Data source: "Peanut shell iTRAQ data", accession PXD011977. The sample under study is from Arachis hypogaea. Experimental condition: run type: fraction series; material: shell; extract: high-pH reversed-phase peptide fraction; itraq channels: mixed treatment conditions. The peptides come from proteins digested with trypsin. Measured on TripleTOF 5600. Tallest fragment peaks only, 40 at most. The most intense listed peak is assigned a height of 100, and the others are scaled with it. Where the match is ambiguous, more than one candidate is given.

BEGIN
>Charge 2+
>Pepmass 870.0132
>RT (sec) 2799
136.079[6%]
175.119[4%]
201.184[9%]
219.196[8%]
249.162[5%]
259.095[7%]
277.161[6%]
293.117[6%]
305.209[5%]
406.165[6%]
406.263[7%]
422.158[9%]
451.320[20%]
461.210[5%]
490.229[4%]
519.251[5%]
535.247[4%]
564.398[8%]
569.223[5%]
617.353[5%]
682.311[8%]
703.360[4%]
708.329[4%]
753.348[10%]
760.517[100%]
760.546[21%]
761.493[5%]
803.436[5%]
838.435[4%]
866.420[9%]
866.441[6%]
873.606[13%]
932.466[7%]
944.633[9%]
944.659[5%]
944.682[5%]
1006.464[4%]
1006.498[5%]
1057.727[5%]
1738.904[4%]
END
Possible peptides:
#1 IYEEFLAIPVIK[iTRAQ8plex]	0.99
Monoisotopic mass: 1738.0224 Da
Backbone bonds with an ion: 7 of 11
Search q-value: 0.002
Protein match: proline--tRNA ligase (Ahy_B06g080798, A0A444YJ19)
Species: Arachis hypogaea
Marked peaks: a2+ at 249.162 | internal YEE at 422.158 | y1+ at 451.320 | b4+ at 535.247 | y2+ at 564.398 | internal YEEF at 569.223 | b5+ at 682.311 | y4+ at 760.517 | a7+ at 838.435 | b7+ at 866.420 | y5+ at 873.606 | y6+ at 944.633 | y7+ at 1057.727